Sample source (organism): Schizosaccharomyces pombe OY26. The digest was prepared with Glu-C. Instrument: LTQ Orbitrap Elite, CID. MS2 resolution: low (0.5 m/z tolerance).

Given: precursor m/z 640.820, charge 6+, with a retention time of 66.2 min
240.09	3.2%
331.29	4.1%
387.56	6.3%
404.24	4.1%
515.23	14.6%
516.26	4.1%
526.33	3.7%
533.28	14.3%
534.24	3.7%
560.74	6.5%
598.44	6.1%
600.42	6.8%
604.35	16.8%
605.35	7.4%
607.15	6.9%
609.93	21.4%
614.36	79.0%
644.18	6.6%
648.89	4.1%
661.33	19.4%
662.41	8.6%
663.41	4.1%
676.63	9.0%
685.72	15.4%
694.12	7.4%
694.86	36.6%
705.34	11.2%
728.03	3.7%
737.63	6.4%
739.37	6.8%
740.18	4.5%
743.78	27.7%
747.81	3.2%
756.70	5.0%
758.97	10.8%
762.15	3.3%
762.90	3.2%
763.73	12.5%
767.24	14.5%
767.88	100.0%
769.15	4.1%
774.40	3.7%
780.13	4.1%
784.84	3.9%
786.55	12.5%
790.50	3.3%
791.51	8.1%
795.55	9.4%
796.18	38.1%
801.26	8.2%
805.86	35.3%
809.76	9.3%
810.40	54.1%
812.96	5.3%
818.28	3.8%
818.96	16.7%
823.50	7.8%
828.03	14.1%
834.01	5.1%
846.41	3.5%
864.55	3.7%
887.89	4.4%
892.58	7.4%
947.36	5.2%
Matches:
1. VKTADADAAKDLSTPQDSSKPIEEKPMPDLGAEQKE 0.90
Mods: none | Elemental formula: C162H267N43O62S | Theoretical neutral mass: 3838.8782 Da | Explained intensity: 13% | Backbone bonds with an ion: 6 of 35 | Protein: Probable dihydrolipoyllysine-residue succinyltransferase component of 2-oxoglutarate dehydrogenase complex, mitochondrial (kgd2, O94681) | Organism: Schizosaccharomyces pombe | Residues the ladder does not order: V1-D17, S18-D29, Q34-E36
Assigned peaks: 404.24 is y3, 515.23 is b5 or y4-H2O, 533.28 is y4, 534.24 is y4 13C, 604.35 is y5, 605.35 is y5 13C, 661.33 is y6, 662.41 is y6 13C, 705.34 is y19+++, 774.40 is y7